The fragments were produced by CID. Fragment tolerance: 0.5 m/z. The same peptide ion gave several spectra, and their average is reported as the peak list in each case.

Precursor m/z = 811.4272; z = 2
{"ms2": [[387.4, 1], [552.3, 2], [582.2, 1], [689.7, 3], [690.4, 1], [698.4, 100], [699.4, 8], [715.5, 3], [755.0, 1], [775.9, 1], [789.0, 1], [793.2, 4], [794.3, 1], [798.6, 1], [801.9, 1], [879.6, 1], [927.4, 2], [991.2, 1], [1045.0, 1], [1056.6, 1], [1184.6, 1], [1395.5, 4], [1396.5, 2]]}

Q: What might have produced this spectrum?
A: LLPNQEIVYFEEK
Estimated probability: 99%

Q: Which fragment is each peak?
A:
- y4, 552.3
- y11++, 698.4
- y5, 715.5
- y11, 1395.5
- y11 iso1, 1396.5